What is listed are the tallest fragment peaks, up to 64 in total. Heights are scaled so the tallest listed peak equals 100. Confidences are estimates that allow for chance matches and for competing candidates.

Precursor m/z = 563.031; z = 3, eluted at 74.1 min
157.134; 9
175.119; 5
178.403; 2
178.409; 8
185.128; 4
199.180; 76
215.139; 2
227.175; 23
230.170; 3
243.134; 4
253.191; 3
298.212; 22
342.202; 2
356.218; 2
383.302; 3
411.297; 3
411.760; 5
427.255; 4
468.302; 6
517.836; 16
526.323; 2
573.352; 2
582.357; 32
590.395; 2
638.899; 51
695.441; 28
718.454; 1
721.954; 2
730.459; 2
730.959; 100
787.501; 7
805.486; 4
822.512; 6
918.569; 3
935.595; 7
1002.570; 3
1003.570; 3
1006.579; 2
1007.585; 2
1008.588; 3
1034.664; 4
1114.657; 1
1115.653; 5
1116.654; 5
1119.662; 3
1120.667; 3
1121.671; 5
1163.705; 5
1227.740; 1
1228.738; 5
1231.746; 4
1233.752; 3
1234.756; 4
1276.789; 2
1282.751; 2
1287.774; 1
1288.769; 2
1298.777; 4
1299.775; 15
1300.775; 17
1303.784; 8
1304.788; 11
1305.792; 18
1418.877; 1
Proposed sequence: LIALLEVLSQK[+304.2071]R (99%)
Mods: a TMTpro tag on K11; Chemical formula: C71[13C]7H140N18[15N]2O20; Theoretical neutral mass: 1686.0728 Da; Explained intensity: 75%; Cleavages seen: 9 of 11; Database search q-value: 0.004; Order not fixed by the main ion series: S9-K11
Peak assignments:
157.134; 9 <internal-IA-CO>
175.119; 5 <y1>
178.403; 2 <?>
178.409; 8 <?>
185.128; 4 <internal-IA>
199.180; 76 <a2>
215.139; 2 <internal-LE-CO>
227.175; 23 <b2>
230.170; 3 <?>
243.134; 4 <internal-LE>
253.191; 3 <?>
298.212; 22 <b3>
342.202; 2 <internal-LEV>
356.218; 2 <internal-LLE>
383.302; 3 <a4>
411.297; 3 <b4>
411.760; 5 <y4^2+>
427.255; 4 <internal-ALLE>
468.302; 6 <y5^2+>
517.836; 16 <y6^2+>
526.323; 2 <?>
573.352; 2 <y7-H2O^2+>
582.357; 32 <y7^2+>
590.395; 2 <y2-NH3>
638.899; 51 <y8^2+>
695.441; 28 <y9^2+>
718.454; 1 <y3-NH3>
721.954; 2 <y10-H2O^2+>
730.459; 2 <?>
730.959; 100 <y10^2+>
787.501; 7 <y11^2+>
805.486; 4 <y4-NH3>
822.512; 6 <y4>
918.569; 3 <y5-NH3>
935.595; 7 <y5>
1002.570; 3 <?>
1003.570; 3 <?>
1006.579; 2 <?>
1007.585; 2 <?>
1008.588; 3 <?>
1034.664; 4 <y6>
1114.657; 1 <?>
1115.653; 5 <?>
1116.654; 5 <?>
1119.662; 3 <?>
1120.667; 3 <?>
1121.671; 5 <?>
1163.705; 5 <y7>
1227.740; 1 <?>
1228.738; 5 <?>
1231.746; 4 <?>
1233.752; 3 <?>
1234.756; 4 <?>
1276.789; 2 <y8>
1282.751; 2 <?>
1287.774; 1 <?>
1288.769; 2 <?>
1298.777; 4 <?>
1299.775; 15 <?>
1300.775; 17 <?>
1303.784; 8 <?>
1304.788; 11 <?>
1305.792; 18 <?>
1418.877; 1 <?>

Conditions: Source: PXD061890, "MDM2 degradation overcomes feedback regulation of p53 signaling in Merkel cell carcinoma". The sample was obtained from Homo sapiens. The enzyme used for digestion was trypsin. Setup: Orbitrap Fusion Lumos, HCD.